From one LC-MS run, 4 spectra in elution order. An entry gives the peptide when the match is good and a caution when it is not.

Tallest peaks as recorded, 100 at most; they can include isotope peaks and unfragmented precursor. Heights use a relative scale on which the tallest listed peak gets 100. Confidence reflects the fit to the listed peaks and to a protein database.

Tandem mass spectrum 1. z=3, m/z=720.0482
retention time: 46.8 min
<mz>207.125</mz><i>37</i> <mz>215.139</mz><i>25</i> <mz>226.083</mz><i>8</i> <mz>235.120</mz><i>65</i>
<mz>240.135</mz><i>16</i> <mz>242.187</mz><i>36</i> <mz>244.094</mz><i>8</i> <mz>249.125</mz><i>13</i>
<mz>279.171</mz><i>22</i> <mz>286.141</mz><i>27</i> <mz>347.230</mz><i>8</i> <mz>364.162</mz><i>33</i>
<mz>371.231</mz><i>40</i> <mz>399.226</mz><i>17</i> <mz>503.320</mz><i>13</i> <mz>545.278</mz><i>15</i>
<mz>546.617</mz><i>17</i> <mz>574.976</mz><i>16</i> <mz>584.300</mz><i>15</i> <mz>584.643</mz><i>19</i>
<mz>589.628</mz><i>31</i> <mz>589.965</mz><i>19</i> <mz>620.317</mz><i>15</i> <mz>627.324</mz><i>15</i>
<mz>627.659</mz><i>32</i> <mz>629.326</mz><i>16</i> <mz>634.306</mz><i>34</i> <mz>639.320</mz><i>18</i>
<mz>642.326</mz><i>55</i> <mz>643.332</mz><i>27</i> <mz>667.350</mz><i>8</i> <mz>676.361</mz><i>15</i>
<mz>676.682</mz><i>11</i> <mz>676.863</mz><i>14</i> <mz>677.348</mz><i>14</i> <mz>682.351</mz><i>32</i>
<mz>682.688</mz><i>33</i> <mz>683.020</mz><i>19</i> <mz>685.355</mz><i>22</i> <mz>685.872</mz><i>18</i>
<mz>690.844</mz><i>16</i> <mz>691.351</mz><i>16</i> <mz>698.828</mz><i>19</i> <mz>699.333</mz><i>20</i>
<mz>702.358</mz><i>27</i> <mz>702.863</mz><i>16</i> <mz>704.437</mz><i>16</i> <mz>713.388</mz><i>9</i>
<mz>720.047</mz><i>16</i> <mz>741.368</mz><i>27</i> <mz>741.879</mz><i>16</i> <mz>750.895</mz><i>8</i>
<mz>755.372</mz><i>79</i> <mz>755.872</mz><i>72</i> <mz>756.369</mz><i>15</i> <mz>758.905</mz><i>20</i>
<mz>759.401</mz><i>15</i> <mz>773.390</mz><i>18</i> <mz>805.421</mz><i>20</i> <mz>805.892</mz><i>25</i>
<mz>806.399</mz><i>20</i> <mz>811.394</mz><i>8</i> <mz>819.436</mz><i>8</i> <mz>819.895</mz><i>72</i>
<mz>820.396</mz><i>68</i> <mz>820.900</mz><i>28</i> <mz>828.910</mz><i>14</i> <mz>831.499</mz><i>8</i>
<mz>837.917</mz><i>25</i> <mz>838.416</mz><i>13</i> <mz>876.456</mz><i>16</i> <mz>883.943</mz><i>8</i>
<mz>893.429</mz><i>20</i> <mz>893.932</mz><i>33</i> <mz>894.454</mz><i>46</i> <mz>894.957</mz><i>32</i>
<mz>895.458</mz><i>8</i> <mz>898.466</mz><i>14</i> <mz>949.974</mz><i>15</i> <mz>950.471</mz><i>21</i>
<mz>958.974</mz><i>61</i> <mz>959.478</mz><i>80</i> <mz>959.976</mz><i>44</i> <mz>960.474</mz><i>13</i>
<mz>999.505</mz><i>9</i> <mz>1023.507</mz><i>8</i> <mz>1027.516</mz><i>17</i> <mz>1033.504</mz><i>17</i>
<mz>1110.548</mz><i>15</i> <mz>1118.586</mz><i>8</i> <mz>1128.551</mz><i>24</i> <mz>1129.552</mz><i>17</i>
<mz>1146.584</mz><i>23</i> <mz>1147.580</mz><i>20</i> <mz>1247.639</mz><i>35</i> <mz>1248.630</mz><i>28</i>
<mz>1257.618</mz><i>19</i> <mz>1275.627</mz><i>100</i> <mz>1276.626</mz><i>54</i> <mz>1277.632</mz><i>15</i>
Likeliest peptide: IKELESSRPVETFPHEFL - strong
Mods: none; Molecular formula: C99H152N24O30; Theoretical neutral mass: 2157.1106 Da; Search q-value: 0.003; Protein: PH domain-containing protein DDB_G0275795 (DDB_G0275795, Q1ZXL0); Stretches of unproven order: S6-F13, H15-E16, F17-L18
Identified fragments:
  959.478 y16²⁺ iso1
  958.974 y16²⁺
  642.326 y5
  894.454 y15²⁺
  959.976 y16²⁺ iso2
  371.231 b3
  242.187 b2
  364.162 int. PHE
  682.688 y17³⁺ iso1
  682.351 y17³⁺
  894.957 y15²⁺ iso1
  643.332 y5 iso1
  837.917 y14²⁺
  279.171 y2
  950.471 y16-NH3²⁺
  758.905 b13²⁺
  683.020 y17³⁺ iso2
  773.390 y13²⁺
  720.047 parent³⁺
  676.361 b12-H2O²⁺
  949.974 y16-H2O²⁺
  759.401 b13²⁺ iso1
  545.278 y4
  676.863 b12-H2O²⁺ iso1
  677.348 y11-H2O²⁺
  828.910 y14-H2O²⁺
  838.416 y14²⁺ iso1
  960.474 y16²⁺ iso3
  895.458 y15²⁺ iso2

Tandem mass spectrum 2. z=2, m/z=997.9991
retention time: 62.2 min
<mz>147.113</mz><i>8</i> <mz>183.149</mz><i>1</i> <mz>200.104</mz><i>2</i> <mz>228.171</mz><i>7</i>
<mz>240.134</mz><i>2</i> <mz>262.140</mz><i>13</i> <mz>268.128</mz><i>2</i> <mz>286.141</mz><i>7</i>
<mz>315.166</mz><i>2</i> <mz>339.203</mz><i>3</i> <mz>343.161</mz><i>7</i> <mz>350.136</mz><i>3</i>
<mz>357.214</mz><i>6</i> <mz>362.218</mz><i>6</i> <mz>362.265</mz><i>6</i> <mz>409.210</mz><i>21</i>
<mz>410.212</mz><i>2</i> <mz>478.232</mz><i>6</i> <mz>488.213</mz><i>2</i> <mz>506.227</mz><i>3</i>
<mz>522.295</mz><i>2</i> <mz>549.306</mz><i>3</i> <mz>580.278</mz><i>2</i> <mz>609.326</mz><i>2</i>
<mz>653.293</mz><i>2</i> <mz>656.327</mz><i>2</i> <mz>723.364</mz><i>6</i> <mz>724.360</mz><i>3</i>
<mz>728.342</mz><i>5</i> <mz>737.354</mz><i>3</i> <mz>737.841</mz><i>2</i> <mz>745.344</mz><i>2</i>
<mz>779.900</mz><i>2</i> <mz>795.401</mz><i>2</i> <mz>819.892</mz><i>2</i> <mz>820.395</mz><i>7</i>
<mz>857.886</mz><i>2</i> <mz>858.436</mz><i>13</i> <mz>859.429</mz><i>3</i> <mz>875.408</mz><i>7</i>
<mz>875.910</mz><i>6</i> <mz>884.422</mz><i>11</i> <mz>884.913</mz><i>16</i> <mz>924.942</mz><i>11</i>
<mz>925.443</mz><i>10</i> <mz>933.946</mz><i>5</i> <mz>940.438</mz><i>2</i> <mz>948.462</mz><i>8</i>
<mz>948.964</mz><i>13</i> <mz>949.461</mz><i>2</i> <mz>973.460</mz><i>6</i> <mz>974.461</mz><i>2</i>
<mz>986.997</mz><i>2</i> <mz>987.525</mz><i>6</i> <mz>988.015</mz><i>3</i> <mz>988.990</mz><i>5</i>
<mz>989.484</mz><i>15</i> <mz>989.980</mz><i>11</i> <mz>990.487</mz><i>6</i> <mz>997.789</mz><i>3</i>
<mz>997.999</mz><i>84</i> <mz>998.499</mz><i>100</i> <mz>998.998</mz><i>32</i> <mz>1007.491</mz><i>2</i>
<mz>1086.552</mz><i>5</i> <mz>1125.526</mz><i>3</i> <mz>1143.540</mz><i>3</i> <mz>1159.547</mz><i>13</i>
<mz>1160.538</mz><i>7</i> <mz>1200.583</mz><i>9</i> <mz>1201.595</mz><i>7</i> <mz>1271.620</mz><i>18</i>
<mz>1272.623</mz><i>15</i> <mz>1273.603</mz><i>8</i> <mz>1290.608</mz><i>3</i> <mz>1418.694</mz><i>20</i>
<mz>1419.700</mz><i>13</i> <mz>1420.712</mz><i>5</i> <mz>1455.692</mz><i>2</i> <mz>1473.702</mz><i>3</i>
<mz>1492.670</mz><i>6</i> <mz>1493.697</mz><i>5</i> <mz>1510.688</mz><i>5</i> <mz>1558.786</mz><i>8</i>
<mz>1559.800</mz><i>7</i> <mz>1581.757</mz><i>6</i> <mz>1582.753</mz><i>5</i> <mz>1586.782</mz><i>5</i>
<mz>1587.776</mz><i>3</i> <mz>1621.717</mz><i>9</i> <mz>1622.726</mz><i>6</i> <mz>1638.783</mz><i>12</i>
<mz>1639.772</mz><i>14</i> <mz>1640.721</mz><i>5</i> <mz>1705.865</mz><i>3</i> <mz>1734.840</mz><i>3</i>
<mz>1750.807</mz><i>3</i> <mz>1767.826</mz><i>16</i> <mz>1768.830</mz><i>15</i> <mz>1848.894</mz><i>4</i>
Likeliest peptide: VKEGYFANIDINSLFDK, carrying a sodium ion in place of a proton (+21.982 Da) at an undetermined site - strong
Protein: PH domain-containing protein DDB_G0275795 (DDB_G0275795, Q1ZXL0)
Identified fragments:
  998.499 parent²⁺ iso1
  997.999 parent²⁺
  998.998 parent²⁺ iso2
  409.210 y3
  1418.694 y12
  1271.620 y11
  1767.826 y15
  1272.623 y11 iso1
  989.484 parent-NH3²⁺
  1768.830 y15 iso1
  1419.700 y12 iso1
  858.436 b15-H2O²⁺
  262.140 y2
  948.964 y16²⁺ iso1
  1159.547 b10
  1638.783 y14
  924.942 b16²⁺
  884.422 y15²⁺
  989.980 parent-NH3²⁺ iso1
  925.443 b16²⁺ iso1
  1200.583 y10
  147.113 y1
  948.462 y16²⁺
  1558.786 a14
  228.171 b2
  875.408 y15-H2O²⁺
  1559.800 a14 iso1
  1201.595 y10 iso1
  357.214 b3
  723.364 y6
  875.910 y15-H2O²⁺ iso1
  973.460 y8
  1581.757 y13
  990.487 parent-NH3²⁺ iso2
  478.232 y8-H2O²⁺
  1586.782 b14
  1086.552 y9
  988.990 parent-H2O²⁺
  1582.753 y13 iso1
  1420.712 y12 iso2
  728.342 b13-H2O²⁺
  1848.894 b16
  1473.702 b13
  350.136 int. EGY
  1750.807 y15-NH3
  339.203 b3-H2O
  737.354 b13²⁺
  1587.776 b14 iso1
  974.461 y8 iso1
  1455.692 b13-H2O
  315.166 int. KEG
  949.461 y16²⁺ iso2
  819.892 y14²⁺
  609.326 y5
  522.295 y4
  410.212 y3 iso1
  795.401 b7
  580.278 b10²⁺

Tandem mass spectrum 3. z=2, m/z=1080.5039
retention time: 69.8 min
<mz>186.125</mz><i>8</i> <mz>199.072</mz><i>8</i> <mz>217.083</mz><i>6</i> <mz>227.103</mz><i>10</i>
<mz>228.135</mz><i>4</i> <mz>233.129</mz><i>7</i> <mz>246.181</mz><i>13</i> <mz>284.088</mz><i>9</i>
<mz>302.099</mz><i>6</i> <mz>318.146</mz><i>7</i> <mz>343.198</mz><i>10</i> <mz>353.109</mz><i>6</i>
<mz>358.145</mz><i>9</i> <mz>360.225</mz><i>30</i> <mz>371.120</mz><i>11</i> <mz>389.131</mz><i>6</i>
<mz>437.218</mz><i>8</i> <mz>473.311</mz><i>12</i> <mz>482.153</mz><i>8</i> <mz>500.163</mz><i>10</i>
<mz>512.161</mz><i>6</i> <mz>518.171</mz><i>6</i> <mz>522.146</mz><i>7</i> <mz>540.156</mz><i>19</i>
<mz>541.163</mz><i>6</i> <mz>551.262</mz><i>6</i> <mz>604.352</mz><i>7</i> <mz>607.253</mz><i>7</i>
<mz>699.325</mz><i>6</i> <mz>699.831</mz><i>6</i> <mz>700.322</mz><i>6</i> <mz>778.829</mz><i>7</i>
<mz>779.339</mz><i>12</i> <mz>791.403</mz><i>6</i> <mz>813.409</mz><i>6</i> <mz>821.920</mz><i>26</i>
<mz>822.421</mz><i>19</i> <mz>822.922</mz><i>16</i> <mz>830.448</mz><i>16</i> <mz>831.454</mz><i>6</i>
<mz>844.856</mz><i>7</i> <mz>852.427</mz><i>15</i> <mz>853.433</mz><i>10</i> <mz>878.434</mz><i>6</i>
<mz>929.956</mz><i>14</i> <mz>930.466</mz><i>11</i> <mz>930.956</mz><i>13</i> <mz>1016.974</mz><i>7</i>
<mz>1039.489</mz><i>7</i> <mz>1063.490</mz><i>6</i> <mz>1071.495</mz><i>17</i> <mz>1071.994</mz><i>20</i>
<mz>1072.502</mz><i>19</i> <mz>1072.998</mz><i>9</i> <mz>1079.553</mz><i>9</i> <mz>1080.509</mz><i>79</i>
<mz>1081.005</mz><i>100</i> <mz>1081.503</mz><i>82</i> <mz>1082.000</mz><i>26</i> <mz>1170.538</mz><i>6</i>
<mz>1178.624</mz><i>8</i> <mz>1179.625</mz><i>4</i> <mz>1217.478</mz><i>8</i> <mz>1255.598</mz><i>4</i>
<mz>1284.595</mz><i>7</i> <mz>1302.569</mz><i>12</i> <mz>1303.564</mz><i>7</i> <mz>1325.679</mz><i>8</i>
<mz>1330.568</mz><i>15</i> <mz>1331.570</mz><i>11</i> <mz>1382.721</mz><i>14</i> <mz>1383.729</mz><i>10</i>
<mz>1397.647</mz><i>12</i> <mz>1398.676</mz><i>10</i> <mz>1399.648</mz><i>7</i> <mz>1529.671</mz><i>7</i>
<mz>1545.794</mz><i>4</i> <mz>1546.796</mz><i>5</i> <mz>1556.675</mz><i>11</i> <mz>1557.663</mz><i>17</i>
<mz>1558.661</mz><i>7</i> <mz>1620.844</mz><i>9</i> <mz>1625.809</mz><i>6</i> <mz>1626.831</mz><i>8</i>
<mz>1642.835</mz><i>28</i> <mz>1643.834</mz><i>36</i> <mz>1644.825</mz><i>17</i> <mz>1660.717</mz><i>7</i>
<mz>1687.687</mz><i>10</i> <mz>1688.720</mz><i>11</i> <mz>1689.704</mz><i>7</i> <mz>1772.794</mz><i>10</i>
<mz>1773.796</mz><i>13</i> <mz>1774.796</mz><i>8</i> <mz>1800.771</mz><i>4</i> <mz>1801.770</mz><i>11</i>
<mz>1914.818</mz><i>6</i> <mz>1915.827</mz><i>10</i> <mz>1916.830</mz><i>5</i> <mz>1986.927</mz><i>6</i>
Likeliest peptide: none found

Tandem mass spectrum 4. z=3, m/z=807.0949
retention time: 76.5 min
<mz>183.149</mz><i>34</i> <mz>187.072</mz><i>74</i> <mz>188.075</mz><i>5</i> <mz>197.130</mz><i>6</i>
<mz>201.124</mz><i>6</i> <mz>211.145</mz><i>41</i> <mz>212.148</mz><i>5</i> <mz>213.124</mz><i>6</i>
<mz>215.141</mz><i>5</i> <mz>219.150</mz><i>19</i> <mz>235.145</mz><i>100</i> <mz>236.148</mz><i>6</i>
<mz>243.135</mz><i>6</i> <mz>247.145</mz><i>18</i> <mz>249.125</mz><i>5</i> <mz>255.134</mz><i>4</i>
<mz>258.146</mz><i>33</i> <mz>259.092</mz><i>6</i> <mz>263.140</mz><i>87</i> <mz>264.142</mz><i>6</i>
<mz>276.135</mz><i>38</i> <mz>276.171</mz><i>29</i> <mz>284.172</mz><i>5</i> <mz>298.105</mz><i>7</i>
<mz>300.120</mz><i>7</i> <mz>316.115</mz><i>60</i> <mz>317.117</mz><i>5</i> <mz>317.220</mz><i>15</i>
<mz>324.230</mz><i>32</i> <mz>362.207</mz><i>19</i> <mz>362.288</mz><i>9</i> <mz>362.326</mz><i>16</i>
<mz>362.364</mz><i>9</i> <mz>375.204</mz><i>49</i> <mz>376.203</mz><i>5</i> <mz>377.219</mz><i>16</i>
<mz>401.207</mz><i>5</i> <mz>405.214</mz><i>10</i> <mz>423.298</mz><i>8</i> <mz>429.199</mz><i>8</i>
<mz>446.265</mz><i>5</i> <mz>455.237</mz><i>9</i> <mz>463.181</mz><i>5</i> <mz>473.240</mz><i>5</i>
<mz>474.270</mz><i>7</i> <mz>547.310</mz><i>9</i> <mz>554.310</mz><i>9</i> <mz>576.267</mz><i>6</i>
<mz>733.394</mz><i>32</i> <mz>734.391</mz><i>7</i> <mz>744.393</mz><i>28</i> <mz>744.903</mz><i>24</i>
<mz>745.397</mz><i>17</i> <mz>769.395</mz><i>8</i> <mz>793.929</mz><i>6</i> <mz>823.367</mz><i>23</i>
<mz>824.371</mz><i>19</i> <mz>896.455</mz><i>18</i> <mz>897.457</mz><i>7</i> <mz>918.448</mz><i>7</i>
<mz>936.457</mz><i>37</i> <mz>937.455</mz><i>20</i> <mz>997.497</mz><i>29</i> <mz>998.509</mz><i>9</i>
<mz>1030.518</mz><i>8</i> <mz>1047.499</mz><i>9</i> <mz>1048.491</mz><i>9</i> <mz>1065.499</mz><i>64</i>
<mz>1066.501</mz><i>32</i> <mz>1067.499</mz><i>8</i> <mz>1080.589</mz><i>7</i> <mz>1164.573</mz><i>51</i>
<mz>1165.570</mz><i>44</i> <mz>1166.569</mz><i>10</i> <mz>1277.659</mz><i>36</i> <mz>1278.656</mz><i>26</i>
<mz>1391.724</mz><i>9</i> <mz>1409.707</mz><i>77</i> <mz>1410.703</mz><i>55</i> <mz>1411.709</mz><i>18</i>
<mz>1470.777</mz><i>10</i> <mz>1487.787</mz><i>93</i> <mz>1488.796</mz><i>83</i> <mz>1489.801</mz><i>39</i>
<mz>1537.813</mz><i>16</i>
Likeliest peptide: GEELFTGVVPILVELD[-18.0106]GDVNGHK - weak; else GEELFTGVVPILVELDGD[-18.0106]VNGHK - weak
The doubt is over which residue is modified.
Protein: Green fluorescent protein (GFP, P42212)
Identified fragments (best match):
  1487.787 y14
  1488.796 y14 iso1
  187.072 b2
  1065.499 y10
  316.115 b3
  1164.573 y11
  1165.570 y11 iso1
  1489.801 y14 iso2
  936.457 y9
  1277.659 y12
  258.146 int. TGV
  324.230 int. PIL
  1066.501 y10 iso1
  744.393 y14²⁺
  1278.656 y12 iso1
  823.367 y8
  937.455 y9 iso1
  824.371 y8 iso1
  362.207 int. LFT
  405.214 int. FTGV
  1166.569 y11 iso2
  455.237 y4
  554.310 y5
  423.298 int. VPIL
  1067.499 y10 iso2
  429.199 b4
  298.105 b3-H2O
  918.448 y9-H2O
  793.929 y15²⁺
  576.267 b5
  284.172 y2
  401.207 a4
  317.117 b3 iso1
  188.075 b2 iso1

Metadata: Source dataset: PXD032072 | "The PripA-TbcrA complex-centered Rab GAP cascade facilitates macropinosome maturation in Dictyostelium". The biological source of the sample is Dictyostelium discoideum. The study identifies the PripA-TbcrA complex acting as a Rab GAP cascade during macropinosome maturation in Dictyostelium. Proteins bound to PripA-GFP were pulled down with anti-GFP beads, separated by SDS-PAGE, and each lane was cut into three slices for LC-MS/MS. Proteolytic enzyme: trypsin. The instrument in this experiment was Q Exactive; ions were fragmented by HCD.